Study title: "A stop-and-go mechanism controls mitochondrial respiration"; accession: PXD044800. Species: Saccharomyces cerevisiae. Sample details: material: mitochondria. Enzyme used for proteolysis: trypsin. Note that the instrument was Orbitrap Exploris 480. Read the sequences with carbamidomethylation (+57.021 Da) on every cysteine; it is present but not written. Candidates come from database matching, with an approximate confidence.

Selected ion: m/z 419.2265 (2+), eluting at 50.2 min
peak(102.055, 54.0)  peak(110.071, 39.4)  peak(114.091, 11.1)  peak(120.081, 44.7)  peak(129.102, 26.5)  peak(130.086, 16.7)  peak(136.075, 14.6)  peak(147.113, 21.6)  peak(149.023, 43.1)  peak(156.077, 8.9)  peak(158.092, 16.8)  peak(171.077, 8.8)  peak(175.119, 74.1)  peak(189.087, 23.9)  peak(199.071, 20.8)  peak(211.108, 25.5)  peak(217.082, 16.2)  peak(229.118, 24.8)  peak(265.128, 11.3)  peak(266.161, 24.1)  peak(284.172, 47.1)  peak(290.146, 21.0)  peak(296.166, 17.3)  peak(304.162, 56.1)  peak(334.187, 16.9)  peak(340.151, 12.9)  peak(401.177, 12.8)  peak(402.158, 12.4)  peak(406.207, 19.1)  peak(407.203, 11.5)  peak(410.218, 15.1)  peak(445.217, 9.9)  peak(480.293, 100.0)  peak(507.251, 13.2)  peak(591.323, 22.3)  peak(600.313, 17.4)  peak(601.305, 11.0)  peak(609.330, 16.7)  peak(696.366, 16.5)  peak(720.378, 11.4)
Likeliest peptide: (fo)-LSEPVHK
Estimated confidence: fairly confident, 85%
Alternatives: anything else - doubtful, 15%
Elemental formula: C37H60N10O12
Precursor error: -0.9 ppm
Matched intensity: 52%
Source protein: Non-selective voltage-gated ion channel 1 (POR1, P04840)
Residues: 268-274
Taxon: Saccharomyces cerevisiae
Precursor neutral mass: 836.438 Da
Peak labels:
147.11	y1
284.17	y2
480.29	y4
609.33	y5
696.37	y6
229.12	b2
129.10	y1-H2O
130.09	y1-NH3
266.16	y2-H2O
591.32	y5-H2O
296.17	y5-H2O²⁺
211.11	b2-H2O
340.15	b3-H2O
114.09	a1
410.22	parent-H2O²⁺
334.19	int. PVH
102.06	imm. E
110.07	imm. H